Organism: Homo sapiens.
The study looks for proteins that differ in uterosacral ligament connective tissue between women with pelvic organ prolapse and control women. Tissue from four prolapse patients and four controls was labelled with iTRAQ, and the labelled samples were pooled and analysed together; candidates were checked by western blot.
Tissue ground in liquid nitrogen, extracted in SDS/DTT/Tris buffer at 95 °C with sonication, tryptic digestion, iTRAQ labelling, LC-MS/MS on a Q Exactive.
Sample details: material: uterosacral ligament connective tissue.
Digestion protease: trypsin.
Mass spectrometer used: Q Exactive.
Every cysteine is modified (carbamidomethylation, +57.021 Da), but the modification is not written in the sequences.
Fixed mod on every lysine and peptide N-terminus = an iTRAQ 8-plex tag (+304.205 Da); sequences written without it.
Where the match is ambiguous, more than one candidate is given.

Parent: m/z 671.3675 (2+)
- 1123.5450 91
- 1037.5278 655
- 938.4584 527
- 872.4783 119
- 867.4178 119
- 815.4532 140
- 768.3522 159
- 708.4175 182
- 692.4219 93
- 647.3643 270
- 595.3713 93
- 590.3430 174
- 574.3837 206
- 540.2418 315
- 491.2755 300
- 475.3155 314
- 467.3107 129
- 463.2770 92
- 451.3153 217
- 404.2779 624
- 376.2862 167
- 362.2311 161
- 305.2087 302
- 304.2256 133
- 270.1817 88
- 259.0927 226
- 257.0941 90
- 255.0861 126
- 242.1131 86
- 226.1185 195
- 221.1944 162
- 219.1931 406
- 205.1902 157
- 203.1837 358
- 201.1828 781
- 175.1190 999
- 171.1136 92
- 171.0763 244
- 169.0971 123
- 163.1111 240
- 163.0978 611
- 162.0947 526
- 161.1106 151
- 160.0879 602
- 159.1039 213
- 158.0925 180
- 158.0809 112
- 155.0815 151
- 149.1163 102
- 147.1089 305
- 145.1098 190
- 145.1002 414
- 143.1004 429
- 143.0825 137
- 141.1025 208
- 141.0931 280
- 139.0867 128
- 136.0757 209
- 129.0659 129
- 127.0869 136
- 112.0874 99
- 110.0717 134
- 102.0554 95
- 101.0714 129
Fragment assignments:
175.1190  y1 +R
540.2418  y4 +YSD
768.3522  y6 +VQ(deam)
867.4178  y7 +V
938.4584  y8 +A
404.2779  b1 +V
475.3155  b2 +A
574.3837  b3 +V
158.0925  y1-NH3
376.2862  a1
270.1817  internal-AVV
112.0874  imm R-NH3
136.0757  imm Y
Ranking:
1) VAVVQ(deam)YSDR - very strong, 98%
PTMs: deamidation on Q5
Calculated mass: 1340.7243 Da
Error: -2.9 ppm
Intensity explained: 26%
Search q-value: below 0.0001
Protein: Collagen alpha-3(VI) chain (COL6A3, P12111)
Position in protein: 1067-1075
Species: Homo sapiens
Measured neutral mass: 1340.720 Da
Order not shown by the fragments: V4-Q5, Y6-D8